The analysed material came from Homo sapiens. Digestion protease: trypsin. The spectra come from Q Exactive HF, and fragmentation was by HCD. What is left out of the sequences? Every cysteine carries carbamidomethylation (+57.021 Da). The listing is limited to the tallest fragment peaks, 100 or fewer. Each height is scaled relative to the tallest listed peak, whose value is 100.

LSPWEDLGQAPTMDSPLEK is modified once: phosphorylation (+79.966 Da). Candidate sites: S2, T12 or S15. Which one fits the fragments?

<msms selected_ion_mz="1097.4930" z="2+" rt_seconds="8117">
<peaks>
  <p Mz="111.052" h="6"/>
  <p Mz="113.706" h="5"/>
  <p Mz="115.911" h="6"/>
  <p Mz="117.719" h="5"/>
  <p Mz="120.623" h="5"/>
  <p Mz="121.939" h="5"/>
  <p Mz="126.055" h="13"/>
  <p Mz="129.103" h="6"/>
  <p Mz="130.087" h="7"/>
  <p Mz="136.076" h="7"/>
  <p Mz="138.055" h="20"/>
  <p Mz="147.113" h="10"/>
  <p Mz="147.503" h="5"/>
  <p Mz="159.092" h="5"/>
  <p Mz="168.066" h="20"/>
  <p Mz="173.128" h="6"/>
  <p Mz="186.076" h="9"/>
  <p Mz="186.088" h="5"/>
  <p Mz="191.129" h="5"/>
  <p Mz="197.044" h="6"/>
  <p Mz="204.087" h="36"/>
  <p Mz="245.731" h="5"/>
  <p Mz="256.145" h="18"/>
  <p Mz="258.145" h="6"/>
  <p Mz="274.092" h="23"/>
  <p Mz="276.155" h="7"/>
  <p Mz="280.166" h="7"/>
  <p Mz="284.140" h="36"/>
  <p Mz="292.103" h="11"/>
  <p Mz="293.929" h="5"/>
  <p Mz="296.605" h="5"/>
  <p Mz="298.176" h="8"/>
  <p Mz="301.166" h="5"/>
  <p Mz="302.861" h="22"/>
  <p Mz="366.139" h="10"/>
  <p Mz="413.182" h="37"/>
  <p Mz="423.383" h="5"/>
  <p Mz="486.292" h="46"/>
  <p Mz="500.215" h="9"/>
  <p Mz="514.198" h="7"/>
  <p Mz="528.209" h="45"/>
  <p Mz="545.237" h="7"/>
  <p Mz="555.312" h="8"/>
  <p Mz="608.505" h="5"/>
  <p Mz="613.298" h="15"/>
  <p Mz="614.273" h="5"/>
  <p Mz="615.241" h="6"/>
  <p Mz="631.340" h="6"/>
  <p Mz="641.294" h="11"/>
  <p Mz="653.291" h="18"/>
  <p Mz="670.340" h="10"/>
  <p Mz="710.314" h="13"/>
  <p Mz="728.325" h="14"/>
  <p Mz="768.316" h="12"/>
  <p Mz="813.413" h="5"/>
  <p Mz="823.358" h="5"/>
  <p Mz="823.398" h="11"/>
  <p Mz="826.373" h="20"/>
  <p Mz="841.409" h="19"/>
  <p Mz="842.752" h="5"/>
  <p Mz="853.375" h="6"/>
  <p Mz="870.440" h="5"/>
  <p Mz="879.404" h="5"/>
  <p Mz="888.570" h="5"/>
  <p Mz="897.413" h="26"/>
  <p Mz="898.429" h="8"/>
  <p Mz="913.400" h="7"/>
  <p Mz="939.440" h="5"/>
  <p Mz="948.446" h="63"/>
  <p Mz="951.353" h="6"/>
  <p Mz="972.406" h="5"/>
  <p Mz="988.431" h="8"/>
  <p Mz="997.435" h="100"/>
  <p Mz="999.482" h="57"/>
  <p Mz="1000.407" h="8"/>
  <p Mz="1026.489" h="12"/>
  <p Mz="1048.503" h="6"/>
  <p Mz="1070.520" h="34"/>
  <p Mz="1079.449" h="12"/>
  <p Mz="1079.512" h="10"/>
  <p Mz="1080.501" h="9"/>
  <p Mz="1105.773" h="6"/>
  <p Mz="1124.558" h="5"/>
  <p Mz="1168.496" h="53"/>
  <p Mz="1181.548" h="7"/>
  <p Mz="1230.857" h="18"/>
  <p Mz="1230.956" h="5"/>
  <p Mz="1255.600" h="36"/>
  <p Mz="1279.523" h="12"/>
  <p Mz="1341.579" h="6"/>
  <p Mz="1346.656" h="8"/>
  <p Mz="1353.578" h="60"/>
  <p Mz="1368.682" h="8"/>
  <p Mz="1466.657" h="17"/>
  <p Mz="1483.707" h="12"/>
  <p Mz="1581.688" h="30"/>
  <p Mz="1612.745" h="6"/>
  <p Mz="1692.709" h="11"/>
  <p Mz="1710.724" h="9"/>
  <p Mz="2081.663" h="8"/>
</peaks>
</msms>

With the modification on S15 there is a fit to y5 at 653.291 and y6 at 768.316; with it on T12 there is not. Ion evidence (y17++ at 997.435, y10 at 1168.496 and y12 at 1353.578) fits S15, not S2. The peptide is LSPWEDLGQAPTMDS(+79.97)PLEK; the site is S15.

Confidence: very strong, 99%
Peak identities: 129.10: y1-H2O | 130.09: y1-NH3 | 147.11: y1 | 159.09: immonium W | 173.13: a2 | 186.09: internal GQ | 256.15: internal PW-CO | 258.15: y2-H2O | 276.16: y2 | 280.17: b3-H2O | 284.14: internal PW | 298.18: b3 | 413.18: internal PWE | 486.29: y4 | 500.22: internal SPWE | 528.21: internal PWED | 555.31: y5-H3PO4 | 613.30: b5 | 641.29: internal PWEDL | 653.29: y5 | 670.34: y6-H3PO4 | 710.31: b6-H2O | 728.33: b6 | 768.32: y6 | 813.41: a7 | 823.40: b7-H2O | 841.41: b7 | 870.44: a8 | 898.43: b8 | 948.45: y17-H3PO4++ | 988.43: y17-H2O++ | 997.44: y17++ | 999.48: y9-H3PO4 | 1000.41: y8 | 1026.49: b9 | 1048.50: precursor-H3PO4++ | 1070.52: y10-H3PO4 | 1079.45: y9-H2O | 1079.51: b10-H2O | 1080.50: b10-NH3 | 1168.50: y10 | 1255.60: y12-H3PO4 | 1279.52: y11-NH3 | 1353.58: y12 | 1368.68: y13-H3PO4 | 1466.66: y13 | 1483.71: y14-H3PO4 | 1581.69: y14 | 1612.75: y15-H3PO4 | 1692.71: y15-H2O | 1710.72: y15